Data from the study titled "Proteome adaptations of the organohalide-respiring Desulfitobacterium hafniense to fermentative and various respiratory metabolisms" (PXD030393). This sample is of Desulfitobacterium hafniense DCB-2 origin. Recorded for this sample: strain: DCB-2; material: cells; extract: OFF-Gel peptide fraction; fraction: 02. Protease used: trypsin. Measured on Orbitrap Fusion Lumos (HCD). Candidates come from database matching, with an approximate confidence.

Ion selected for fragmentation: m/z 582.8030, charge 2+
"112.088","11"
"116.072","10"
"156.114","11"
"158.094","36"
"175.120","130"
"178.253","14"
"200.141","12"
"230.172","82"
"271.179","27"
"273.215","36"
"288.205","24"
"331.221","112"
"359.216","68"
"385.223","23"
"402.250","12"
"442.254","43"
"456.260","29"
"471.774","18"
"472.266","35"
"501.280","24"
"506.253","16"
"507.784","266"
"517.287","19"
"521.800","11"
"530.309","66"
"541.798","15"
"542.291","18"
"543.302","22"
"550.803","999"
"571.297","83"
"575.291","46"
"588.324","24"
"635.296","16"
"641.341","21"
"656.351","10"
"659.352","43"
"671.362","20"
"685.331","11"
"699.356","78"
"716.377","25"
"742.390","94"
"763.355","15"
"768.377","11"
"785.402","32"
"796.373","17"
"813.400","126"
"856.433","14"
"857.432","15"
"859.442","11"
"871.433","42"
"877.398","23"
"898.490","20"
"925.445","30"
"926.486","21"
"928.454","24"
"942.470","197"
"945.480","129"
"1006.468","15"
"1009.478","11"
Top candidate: (+229.16)-EM(+15.99)EQNLR
How sure: 99%
PTMs: a TMT 6/10/11-plex tag on the N-terminus and oxidation on M2 | Molecular formula: C44[13C]4H82N13[15N]O17S | Precursor error: +9.2 ppm | Backbone bonds with an ion: 6 of 6 | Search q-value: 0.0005 | Organism: Homo sapiens | Cleavage: one end was not made by the enzyme
Fragment annotation: 112.088 immonium R-NH3; 158.094 y1-NH3; 175.120 y1; 230.172 intact tag; 271.179 y2-NH3; 288.205 y2; 331.221 a1; 359.216 b1; 385.223 y3-NH3; 402.250 y3; 442.254 b2-CH4SO; 506.253 b2; 530.309 y4; 550.803 p-CH4SO++; 571.297 b3-CH4SO; 635.296 b3; 641.341 y5-H2O; 659.352 y5; 699.356 b4-CH4SO; 742.390 y6-CH4SO; 763.355 b4; 813.400 b5-CH4SO; 877.398 b5; 926.486 b6-CH4SO